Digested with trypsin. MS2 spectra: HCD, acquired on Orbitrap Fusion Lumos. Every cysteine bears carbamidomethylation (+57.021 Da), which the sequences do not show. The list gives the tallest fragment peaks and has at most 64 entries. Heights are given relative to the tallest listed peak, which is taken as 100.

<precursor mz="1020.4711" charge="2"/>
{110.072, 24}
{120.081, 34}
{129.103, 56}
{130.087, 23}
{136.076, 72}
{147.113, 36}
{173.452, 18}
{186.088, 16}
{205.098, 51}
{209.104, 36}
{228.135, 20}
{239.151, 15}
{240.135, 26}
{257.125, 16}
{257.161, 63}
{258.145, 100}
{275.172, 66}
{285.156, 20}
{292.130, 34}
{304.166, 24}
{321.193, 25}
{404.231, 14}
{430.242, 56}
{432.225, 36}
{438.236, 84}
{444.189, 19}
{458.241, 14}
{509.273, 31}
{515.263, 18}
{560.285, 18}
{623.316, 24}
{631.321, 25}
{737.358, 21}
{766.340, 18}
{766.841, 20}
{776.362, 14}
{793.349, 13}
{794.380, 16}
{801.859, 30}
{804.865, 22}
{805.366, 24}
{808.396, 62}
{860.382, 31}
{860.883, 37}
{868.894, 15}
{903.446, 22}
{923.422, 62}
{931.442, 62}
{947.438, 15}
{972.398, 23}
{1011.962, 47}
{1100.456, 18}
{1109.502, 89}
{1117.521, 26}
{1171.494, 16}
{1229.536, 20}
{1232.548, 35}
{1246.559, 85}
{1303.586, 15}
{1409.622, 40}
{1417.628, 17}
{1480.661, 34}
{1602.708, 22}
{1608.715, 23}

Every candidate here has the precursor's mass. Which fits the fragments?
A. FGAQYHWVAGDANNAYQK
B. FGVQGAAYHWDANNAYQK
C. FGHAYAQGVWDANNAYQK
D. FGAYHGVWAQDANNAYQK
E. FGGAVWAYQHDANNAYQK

The peptide is FGVQGAAYHWDANNAYQK (B). Matched b and y ions stand at 16 for A, 29 for B, 18 for C, 16 for D and 19 for E.

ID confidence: near certain
Peak assignments:
  258.145 y2-NH3
  1109.502 y9
  1246.559 y10
  438.236 y3
  136.076 imm. Y
  275.172 y2
  257.161 y2-H2O
  931.442 b9
  808.396 y7
  923.422 y8
  129.103 y1-H2O
  205.098 b2
  1011.962 prec-NH3++
  1409.622 y11
  860.883 y15-NH3++ iso1
  432.225 b4
  147.113 y1
  1232.548 b11
  1480.661 y12
  120.081 imm. F
  292.130 int YQ
  509.273 y4
  860.382 y15-NH3++
  801.859 b15++
  1117.521 b10
  631.321 b7
  304.166 b3
  623.316 y5
  110.072 imm. H
  805.366 y14++ iso1
  1608.715 y14
  130.087 y1-NH3
  1602.708 b15
  903.446 a9
  804.865 y14++
  737.358 y6
  285.156 int GVQ
  228.135 int VQ
  766.841 b14++ iso1
  1229.536 y10-NH3
  766.340 b14++
  560.285 b6
  1417.628 b13
  794.380 b8
  186.088 int QG
  257.125 int QGA
  868.894 y15++
  1303.586 b12
  404.231 a4
  793.349 b15-NH3++